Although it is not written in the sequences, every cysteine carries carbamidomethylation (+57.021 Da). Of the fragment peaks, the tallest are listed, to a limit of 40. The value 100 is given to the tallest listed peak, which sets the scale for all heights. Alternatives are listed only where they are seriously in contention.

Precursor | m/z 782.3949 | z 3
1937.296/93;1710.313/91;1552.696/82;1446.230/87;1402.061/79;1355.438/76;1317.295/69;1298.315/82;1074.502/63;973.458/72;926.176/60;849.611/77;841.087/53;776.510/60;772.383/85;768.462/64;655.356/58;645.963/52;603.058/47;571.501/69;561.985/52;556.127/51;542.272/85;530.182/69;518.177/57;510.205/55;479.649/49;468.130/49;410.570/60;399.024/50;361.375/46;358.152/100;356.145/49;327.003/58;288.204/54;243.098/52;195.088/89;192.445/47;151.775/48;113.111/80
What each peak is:
| m/z | ion |
|---|---|
| 195.09 | b2 |
| 288.20 | y2 |
| 356.15 | internal PEE |
| 358.15 | b3 |
| 542.27 | b5 |
| 655.36 | b6 |
| 772.38 | y6 |
| 973.46 | y8 |
| 1074.50 | y9 |
Possible peptides:
- GHYLAIVSTTVETSNPEEEIR: 90%
Modifications: none
Calculated monoisotopic mass: 2344.1547 Da
Backbone bonds with an ion: 8 of 20
Taxon: Mytilus galloprovincialis
Order taken from the database: G1-H2, L4-A5, V7-E12, S14-N15, P16-E19, I20-R21

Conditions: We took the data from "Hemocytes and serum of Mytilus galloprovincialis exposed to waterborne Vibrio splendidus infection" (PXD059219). The sample was sourced from Mytilus galloprovincialis. Sample conditions: run type: fraction series; material: hemocytes; tmt mix: 5 control and 5 Vibrio splendidus infected pools; fraction: high pH fraction 2. enzyme=trypsin. Run on LTQ Orbitrap Elite.